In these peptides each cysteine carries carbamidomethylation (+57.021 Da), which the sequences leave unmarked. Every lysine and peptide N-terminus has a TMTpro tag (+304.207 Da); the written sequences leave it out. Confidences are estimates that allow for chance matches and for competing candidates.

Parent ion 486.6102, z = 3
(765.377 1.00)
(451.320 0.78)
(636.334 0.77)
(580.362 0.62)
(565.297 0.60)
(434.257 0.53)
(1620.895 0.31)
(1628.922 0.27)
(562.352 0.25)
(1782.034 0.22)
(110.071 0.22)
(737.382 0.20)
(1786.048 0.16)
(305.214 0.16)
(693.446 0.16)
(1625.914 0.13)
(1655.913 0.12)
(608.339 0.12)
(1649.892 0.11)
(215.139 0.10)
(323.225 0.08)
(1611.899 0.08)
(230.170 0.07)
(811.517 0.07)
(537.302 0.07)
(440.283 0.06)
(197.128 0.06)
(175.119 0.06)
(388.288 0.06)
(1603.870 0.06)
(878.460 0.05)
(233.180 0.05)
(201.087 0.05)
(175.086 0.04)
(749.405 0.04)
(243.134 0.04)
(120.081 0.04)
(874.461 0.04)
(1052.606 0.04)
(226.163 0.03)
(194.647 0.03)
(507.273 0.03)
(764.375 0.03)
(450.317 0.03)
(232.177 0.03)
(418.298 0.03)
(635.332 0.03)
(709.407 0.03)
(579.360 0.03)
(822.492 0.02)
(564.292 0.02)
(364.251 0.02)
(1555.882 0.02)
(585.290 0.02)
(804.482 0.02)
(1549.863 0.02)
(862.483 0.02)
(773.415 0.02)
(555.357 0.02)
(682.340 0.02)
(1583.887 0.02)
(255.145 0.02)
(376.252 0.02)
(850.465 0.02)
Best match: EMAELEK - very strong, 99%
Modified residues: only the fixed ones; Chemical formula: C51[13C]14H110N10[15N]4O20S; Mass error: -0.3 ppm; Protein: COMM domain-containing protein 5 (Commd5, Q9ERR2); Residues: 210-216; Species: Rattus norvegicus; Precursor neutral mass: 1456.809 Da
Fragment assignments: 201.087 -> AE internal, 215.139 -> EL-CO internal, 226.163 -> y1++, 243.134 -> EL internal, 305.214 -> cleaved tag, 434.257 -> b1, 451.320 -> y1, 537.302 -> a2, 562.352 -> y2-H2O, 565.297 -> b2, 580.362 -> y2, 608.339 -> a3, 636.334 -> b3, 693.446 -> y3, 737.382 -> a4, 765.377 -> b4, 804.482 -> y4-H2O, 822.492 -> y4, 850.465 -> a5, 878.460 -> b5

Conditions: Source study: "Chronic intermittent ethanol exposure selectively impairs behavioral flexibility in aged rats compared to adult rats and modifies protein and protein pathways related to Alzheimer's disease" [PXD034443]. Species sampled: Rattus norvegicus. Conditions of this sample: material: hippocampus; time: aged (70 weeks old at start); tmt mix: ethanol gavage and water gavage rats; fraction: 18. Digested with trypsin. The instrument in this experiment was Q Exactive HF.